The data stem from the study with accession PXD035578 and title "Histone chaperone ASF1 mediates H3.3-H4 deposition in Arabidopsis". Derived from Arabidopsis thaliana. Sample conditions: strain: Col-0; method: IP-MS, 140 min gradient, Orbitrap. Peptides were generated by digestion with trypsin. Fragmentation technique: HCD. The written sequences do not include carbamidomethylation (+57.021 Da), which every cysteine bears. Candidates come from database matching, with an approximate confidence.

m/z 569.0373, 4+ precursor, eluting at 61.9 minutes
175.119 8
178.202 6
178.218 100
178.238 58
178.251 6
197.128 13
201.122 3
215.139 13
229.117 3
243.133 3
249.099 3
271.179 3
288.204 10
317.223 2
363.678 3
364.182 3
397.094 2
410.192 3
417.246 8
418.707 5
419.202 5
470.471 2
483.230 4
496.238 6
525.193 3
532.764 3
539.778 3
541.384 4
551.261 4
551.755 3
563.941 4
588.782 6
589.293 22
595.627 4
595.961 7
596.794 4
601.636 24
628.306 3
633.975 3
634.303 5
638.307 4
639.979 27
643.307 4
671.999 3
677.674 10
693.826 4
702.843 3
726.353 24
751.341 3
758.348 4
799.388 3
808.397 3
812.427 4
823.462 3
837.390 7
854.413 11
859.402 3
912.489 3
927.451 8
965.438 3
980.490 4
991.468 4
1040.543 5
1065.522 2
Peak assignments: y1 +R 175.119, y2 +L 288.204, y3 +E 417.246, y5 +GD 589.293, y6 +H 726.353, y6^2+ 363.678, y7 +Q 854.413, y8 +H 991.468, y8^2+ 496.238, y10^2+ +GQ 588.782, y11^2+ +V 638.307, y12^2+ +E 702.843, y14^3+ +RE 563.941, y15^3+ +L 601.636, y16^3+ +D 639.979, y17^3+ +I 677.674, b2 +EL 243.133, y2-17 271.179, y7-17 837.390, y7-18^2+ 418.707, y7-17^2+ 419.202, y9-18^2+ 551.261, y9-17^2+ 551.755, y12-18^2+ 693.826, y13-18^2+ 758.348, b8-18 980.490, a2 215.139, int ID-28 201.122, int ID 229.117
Potential peptides:
#1 ELIDLREEVGQHQHGDELR (0.99)
PTMs: none
Calculated mass: 2272.1196 Da
Explained intensity: 45%
Bond coverage: 14 of 18
Protein match: Small ribosomal subunit protein uS13m (RPS13, Q9CA19)
Position in protein: 81-99
Taxon: Arabidopsis thaliana
Order not fixed by the main ion series: E1-L2, R6-E7, G10-Q11, G15-D16